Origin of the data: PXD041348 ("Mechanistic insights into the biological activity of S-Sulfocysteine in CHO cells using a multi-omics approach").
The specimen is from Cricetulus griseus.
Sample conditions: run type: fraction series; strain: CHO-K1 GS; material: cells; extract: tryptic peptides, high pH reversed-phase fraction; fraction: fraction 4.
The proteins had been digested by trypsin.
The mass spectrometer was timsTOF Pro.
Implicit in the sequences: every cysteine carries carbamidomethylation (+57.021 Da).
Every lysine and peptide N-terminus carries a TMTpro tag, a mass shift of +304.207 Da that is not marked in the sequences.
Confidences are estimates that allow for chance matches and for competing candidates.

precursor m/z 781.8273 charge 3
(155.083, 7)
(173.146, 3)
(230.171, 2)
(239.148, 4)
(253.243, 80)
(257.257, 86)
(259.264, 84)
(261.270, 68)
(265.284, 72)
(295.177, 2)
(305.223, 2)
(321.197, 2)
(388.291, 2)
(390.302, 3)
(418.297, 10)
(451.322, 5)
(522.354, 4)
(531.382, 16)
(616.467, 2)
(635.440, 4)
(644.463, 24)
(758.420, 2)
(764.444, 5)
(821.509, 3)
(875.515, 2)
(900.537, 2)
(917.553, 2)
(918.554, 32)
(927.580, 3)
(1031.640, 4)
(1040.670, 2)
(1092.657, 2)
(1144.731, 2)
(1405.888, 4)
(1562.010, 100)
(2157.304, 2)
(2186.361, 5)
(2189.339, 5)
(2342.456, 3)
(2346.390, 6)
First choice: LLLSSETLIEGKK
Assignment confidence: 90%
Molecular formula: C88[13C]21H190N18[15N]6O30
Calculated mass: 2342.4606 Da
Explained intensity: 9%
Cleavages seen: 4 of 12
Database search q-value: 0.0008
From protein: Adipocyte plasma membrane-associated protein (Apmap, G3H6Z8)
Location: 183-195
Protein's organism: Cricetulus griseus
Residues the ladder does not order: S4-K12
Ions assigned:
(155.083, 7) "?"
(173.146, 3) "?"
(230.171, 2) "?"
(239.148, 4) "?"
(253.243, 80) "?"
(257.257, 86) "?"
(259.264, 84) "?"
(261.270, 68) "?"
(265.284, 72) "?"
(295.177, 2) "?"
(305.223, 2) "?"
(321.197, 2) "?"
(388.291, 2) "?"
(390.302, 3) "a1"
(418.297, 10) "b1"
(451.322, 5) "y1"
(522.354, 4) "?"
(531.382, 16) "b2"
(616.467, 2) "a3"
(635.440, 4) "?"
(644.463, 24) "b3"
(758.420, 2) "?"
(764.444, 5) "?"
(821.509, 3) "?"
(875.515, 2) "?"
(900.537, 2) "?"
(917.553, 2) "?"
(918.554, 32) "?"
(927.580, 3) "?"
(1031.640, 4) "?"
(1040.670, 2) "?"
(1092.657, 2) "?"
(1144.731, 2) "?"
(1405.888, 4) "?"
(1562.010, 100) "?"
(2157.304, 2) "?"
(2186.361, 5) "?"
(2189.339, 5) "?"
(2342.456, 3) "?"
(2346.390, 6) "?"